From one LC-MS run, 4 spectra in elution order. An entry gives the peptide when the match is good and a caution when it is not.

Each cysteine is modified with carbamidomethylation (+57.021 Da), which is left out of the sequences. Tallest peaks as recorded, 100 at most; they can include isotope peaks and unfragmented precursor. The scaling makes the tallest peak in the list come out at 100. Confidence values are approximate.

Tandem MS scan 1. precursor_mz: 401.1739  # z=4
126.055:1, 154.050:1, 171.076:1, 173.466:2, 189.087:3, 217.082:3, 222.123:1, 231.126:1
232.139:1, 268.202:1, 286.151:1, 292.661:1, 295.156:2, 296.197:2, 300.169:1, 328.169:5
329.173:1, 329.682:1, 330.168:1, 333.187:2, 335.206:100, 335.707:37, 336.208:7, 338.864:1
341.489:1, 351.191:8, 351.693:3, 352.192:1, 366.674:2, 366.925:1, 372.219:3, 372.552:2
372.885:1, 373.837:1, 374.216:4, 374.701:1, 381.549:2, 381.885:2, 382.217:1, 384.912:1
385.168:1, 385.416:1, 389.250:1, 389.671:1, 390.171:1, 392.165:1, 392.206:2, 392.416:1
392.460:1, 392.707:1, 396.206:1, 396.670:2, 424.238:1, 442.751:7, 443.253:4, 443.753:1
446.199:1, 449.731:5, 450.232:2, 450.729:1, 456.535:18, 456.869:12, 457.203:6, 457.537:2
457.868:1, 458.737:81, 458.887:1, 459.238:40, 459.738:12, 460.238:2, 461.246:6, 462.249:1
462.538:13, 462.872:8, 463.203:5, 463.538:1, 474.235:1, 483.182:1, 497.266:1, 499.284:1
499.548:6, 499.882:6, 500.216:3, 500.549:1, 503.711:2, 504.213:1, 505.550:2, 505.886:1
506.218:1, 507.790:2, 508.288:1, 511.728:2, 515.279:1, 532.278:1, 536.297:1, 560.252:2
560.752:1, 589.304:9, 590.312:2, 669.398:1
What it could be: {"DEGPGDPSQEAGTQGR at M+1": "20%", "DEGPGDPSQ[+0.9840]EAGTQGR": "5%"}
Fragment assignments, assuming the first:
217.082 → a2
222.123 → y4-H2O²⁺
231.126 → y4²⁺
232.139 → y2
286.151 → y6-H2O²⁺
295.156 → y6²⁺
396.670 → p-NH3⁴⁺
461.246 → y4
462.249 → y4+i
589.304 → y6
590.312 → y6+i

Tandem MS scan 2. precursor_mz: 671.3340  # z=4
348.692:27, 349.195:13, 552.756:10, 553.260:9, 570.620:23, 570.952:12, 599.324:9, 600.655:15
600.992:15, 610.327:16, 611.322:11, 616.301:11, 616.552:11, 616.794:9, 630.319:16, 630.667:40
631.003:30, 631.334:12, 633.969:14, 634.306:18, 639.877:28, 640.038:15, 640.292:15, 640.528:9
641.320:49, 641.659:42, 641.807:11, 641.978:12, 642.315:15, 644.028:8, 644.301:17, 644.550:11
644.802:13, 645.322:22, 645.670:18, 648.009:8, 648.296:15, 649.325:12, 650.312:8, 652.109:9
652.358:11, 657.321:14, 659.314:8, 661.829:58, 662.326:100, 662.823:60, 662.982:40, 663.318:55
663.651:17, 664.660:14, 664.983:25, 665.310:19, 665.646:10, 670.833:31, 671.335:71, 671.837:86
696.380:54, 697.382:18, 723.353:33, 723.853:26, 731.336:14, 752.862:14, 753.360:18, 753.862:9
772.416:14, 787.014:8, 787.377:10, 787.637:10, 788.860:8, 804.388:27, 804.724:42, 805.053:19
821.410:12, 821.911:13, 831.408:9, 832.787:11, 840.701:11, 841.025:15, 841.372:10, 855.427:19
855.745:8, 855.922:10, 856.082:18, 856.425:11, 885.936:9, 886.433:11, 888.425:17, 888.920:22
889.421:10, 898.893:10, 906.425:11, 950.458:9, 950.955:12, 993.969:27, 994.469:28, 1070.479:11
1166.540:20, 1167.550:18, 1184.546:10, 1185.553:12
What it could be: {"SRETAGSTN[+0.9840]SRPSIPVEESPGRNPGV": "55%"}
Fragment assignments:
348.692 → y7²⁺
349.195 → y7²⁺+i
599.324 → y6
633.969 → b18³⁺
634.306 → b18³⁺+i
662.982 → b19³⁺
663.318 → b19³⁺+i
663.651 → b19³⁺+2i
671.335 → p⁴⁺
696.380 → y7
697.382 → y7+i
723.353 → b14²⁺
723.853 → b14²⁺+i
804.388 → b23³⁺
804.724 → b23³⁺+i
805.053 → b23³⁺+2i
821.410 → b16²⁺
821.911 → b16²⁺+i
855.745 → b25³⁺
856.082 → b25³⁺+i
885.936 → b17²⁺
886.433 → b17²⁺+i
950.458 → b18²⁺
950.955 → b18²⁺+i
993.969 → b19²⁺
994.469 → b19²⁺+i

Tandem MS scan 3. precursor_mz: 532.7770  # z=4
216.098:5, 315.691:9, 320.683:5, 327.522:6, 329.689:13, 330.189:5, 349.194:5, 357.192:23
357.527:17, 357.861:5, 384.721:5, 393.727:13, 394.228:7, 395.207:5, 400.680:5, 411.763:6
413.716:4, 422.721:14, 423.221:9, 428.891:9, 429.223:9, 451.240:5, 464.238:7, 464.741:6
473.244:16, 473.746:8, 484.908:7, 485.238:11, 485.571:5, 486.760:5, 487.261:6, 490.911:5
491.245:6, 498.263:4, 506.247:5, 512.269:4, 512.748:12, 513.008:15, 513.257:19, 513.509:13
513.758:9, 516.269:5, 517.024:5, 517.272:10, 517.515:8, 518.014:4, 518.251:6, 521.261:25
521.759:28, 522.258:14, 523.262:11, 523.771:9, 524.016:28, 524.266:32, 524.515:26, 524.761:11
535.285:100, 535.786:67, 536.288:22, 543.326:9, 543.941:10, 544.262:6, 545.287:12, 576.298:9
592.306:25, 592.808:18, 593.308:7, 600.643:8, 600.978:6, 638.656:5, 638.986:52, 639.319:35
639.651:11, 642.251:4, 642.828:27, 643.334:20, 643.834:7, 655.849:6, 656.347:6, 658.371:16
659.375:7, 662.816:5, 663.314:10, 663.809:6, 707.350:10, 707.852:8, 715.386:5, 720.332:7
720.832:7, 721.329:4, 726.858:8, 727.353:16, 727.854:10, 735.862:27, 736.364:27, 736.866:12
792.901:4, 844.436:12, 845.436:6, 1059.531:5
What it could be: {"TGRVMLGETNPADS[+27.9949]KPGTIR": "90%"}
Bonds covered: 10 of 19
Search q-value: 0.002
Fragment assignments:
216.098 → internal TN
320.683 → b6-H2O²⁺
329.689 → b6²⁺
330.189 → b6²⁺+i
349.194 → b7-H2O²⁺
357.192 → y10³⁺
357.527 → y10³⁺+i
357.861 → y10³⁺+2i
384.721 → y7-H2O²⁺
393.727 → y7²⁺
394.228 → y7²⁺+i
395.207 → y11³⁺
413.716 → b8-H2O²⁺
422.721 → b8²⁺
423.221 → b8²⁺+i
428.891 → y12³⁺
429.223 → y12³⁺+i
451.240 → y8²⁺
464.238 → b9-H2O²⁺
464.741 → b9-H2O²⁺+i
473.244 → b9²⁺
473.746 → b9²⁺+i
486.760 → y9²⁺
487.261 → y9²⁺+i
490.911 → y14³⁺
491.245 → y14³⁺+i
521.261 → b10-H2O²⁺
521.759 → b10-H2O²⁺+i
522.258 → b10-H2O²⁺+2i
535.285 → y10²⁺
535.786 → y10²⁺+i
536.288 → y10²⁺+2i
543.326 → y5
545.287 → b5
592.306 → y11²⁺
592.808 → y11²⁺+i
593.308 → y11²⁺+2i
642.828 → y12²⁺
643.334 → y12²⁺+i
643.834 → y12²⁺+2i
658.371 → b6
659.375 → b6+i
662.816 → b13-H2O²⁺
663.314 → b13-NH3²⁺
707.350 → y13²⁺
707.852 → y13²⁺+i
715.386 → b7
720.332 → b14-H2O²⁺
720.832 → b14-NH3²⁺
721.329 → b14-NH3²⁺+i
726.858 → y14-H2O²⁺
727.353 → y14-NH3²⁺
727.854 → y14-NH3²⁺+i
735.862 → y14²⁺
736.364 → y14²⁺+i
736.866 → y14²⁺+2i
844.436 → b8
845.436 → b8+i
1059.531 → b10

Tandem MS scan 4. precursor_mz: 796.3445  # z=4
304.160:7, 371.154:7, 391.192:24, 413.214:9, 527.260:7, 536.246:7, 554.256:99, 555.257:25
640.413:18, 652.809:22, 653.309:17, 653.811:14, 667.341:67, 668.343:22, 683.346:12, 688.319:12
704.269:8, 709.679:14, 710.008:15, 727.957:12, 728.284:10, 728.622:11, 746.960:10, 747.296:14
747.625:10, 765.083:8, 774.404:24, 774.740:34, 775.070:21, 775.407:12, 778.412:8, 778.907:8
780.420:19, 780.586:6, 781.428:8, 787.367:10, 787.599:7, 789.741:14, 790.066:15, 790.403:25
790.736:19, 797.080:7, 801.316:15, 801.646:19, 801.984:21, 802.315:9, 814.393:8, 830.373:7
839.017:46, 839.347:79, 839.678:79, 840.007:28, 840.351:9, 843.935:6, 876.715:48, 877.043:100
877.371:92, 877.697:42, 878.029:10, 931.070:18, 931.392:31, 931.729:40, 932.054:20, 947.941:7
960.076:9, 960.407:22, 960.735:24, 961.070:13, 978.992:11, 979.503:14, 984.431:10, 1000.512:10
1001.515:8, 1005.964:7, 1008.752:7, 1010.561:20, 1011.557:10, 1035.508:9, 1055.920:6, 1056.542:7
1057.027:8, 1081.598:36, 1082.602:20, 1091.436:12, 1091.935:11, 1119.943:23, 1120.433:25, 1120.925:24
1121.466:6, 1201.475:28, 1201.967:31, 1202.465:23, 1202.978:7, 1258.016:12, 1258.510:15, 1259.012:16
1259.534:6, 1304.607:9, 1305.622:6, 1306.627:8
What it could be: {"ACACAHGMLAEDGASCREYAGYLLYSER at M+1": "99%"}
Bonds covered: 10 of 27
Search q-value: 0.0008
Fragment assignments:
304.160 → y2
391.192 → y3
536.246 → y4-H2O
554.256 → y4
555.257 → y4+i
667.341 → y5
668.343 → y5+i
704.269 → b19³⁺
727.957 → b20³⁺
746.960 → b21³⁺
747.296 → b21³⁺+i
747.625 → b21³⁺+2i
780.420 → y6
781.428 → y6+i
801.316 → b22³⁺
801.646 → b22³⁺+i
801.984 → b22³⁺+2i
802.315 → b22³⁺+3i
839.017 → b23³⁺
839.347 → b23³⁺+i
839.678 → b23³⁺+2i
840.007 → b23³⁺+3i
876.715 → b24³⁺
877.043 → b24³⁺+i
877.371 → b24³⁺+2i
931.070 → b25³⁺
947.941 → y16²⁺
960.076 → b26³⁺
960.407 → y25³⁺
960.735 → y25³⁺+i
961.070 → y25³⁺+2i
1000.512 → y8
1001.515 → y8+i
1055.920 → b19²⁺
1091.436 → b20²⁺
1091.935 → b20²⁺+i
1119.943 → b21²⁺
1201.475 → b22²⁺
1201.967 → b22²⁺+i
1202.465 → b22²⁺+2i
1258.016 → b23²⁺
1258.510 → b23²⁺+i
1259.012 → b23²⁺+2i

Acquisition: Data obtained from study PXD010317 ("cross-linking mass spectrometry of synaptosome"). The sample analysed here came from Mus musculus. Synaptosomes/microsomes isolated by sucrose-gradient centrifugation, cross-linked with 1 mM DSSO, reduced, alkylated, Lys-C/trypsin digested, SCX fractionated; C18 reversed-phase LC on Orbitrap with CID-MS2-MS3-ETD-MS2 acquisition. Conditions of this sample: run type: fraction series; strain: C57BL/6; material: hippocampus; extract: synaptosome fraction; treatment: DSSO cross-linking; fraction: SCX fraction 18. The peptides come from proteins digested with trypsin. MS2 spectra: CID, acquired on LTQ Orbitrap Elite.